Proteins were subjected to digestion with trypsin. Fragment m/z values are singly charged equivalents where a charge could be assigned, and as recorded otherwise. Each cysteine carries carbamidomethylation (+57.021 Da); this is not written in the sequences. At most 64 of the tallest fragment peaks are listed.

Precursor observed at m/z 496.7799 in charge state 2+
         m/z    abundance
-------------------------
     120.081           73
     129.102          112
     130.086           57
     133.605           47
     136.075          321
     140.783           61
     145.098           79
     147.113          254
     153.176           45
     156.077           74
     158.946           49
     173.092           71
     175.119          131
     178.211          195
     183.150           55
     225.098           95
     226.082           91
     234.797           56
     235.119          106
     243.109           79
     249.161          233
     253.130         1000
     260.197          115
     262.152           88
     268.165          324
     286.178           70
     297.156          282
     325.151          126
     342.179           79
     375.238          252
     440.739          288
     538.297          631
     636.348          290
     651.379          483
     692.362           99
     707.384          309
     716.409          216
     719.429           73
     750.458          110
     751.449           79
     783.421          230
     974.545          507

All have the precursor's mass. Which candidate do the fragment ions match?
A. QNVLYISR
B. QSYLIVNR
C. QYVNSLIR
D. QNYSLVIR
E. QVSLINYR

QNVLYISR, candidate A.

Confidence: very strong, 99%
Assignments: 136.075 (imm(Y)); 175.119 (y1); 225.098 (b2-H2O); 226.082 (b2-NH3); 243.109 (b2); 262.152 (y2); 325.151 (b3-NH3); 342.179 (b3); 375.238 (y3); 538.297 (y4); 651.379 (y5); 750.458 (y6)